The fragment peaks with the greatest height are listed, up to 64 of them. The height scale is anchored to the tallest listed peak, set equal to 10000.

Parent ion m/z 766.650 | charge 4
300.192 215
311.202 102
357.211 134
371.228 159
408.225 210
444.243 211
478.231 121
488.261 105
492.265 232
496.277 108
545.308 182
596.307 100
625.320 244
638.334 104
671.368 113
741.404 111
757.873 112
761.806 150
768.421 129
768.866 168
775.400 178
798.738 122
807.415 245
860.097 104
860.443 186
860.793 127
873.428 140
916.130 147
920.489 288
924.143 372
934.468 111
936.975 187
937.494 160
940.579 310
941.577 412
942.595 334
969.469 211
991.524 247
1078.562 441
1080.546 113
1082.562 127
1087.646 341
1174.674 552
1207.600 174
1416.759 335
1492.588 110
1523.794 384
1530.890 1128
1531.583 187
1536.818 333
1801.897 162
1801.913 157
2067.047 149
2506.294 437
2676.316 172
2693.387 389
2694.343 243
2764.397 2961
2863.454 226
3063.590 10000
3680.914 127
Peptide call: K[Lactyl]VADALANAAGHLDDLPGALSALSDLHAHK
Est. probability: 0.90
Modified residues: lactylation on K1
Formula: C133H215N39O44
Monoisotopic mass: 3062.5785 Da
Matched intensity: 64%
Precursor neutral mass: 3062.571 Da
Residues whose order the peaks leave open: D4-L6, N8-A10, G11-H12, L13-L16, P17-G18, S24-L26, H27-K30
Ion assignments: b2 at 300.192, b3 at 371.228, y4 at 492.265, y9++ at 496.277, b12++ at 596.307, b7 at 741.404, y24+++ at 798.738, y7 at 807.415, y8 at 920.489, b19++ at 936.975, y9 at 991.524, y10 at 1078.562, y14 at 1416.759, b18 at 1801.913, y20 at 2067.047, y27-NH3 at 2676.316, y27 at 2693.387, y28 at 2764.397, y29 at 2863.454, prec at 3063.590

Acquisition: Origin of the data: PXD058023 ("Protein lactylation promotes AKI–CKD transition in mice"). Sample from Mus musculus. Sample conditions: material: kidney. enzyme=trypsin. The measurements were made on timsTOF Pro. The peak lists were processed by MaxQuant, which moves fragments of known charge to their 1+ m/z.